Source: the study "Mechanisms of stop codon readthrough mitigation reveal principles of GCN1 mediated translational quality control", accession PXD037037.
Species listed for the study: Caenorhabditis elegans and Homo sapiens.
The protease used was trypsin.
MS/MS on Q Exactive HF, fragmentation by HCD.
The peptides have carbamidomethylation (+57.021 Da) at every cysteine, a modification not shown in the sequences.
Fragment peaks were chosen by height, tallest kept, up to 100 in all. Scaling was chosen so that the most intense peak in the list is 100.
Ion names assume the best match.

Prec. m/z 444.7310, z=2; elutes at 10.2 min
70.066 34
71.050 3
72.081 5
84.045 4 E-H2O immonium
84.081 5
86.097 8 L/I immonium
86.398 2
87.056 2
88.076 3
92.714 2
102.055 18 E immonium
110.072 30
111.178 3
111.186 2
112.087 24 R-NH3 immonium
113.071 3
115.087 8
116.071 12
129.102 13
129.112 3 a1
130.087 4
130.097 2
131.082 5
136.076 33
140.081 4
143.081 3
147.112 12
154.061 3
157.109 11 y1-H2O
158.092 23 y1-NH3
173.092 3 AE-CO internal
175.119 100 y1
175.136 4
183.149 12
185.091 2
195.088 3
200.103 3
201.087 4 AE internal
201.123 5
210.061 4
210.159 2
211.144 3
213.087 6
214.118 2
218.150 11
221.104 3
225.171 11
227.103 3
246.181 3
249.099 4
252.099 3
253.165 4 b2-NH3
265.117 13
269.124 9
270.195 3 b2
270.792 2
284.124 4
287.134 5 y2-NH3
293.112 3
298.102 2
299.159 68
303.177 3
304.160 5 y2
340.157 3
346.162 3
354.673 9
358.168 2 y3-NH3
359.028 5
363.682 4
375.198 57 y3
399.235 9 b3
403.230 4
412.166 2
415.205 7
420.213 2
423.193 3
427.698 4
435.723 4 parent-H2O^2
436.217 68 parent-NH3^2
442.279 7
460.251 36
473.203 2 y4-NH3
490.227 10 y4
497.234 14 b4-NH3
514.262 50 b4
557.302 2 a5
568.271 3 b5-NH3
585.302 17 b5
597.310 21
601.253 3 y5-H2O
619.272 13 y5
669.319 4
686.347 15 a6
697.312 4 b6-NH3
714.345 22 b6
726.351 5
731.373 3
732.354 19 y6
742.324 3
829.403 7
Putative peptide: RLEDAER [99%]
Share of listed intensity explained: 51%
Protein match: Paramyosin (unc-15, P10567)
Species: Caenorhabditis elegans
Order not shown by the fragments: none
Looks chimeric with: YEHGVER, 2+, precursor 445.21. Ions: b2 293.112, y3 403.230, y4 460.251, y5 597.310, y6 726.351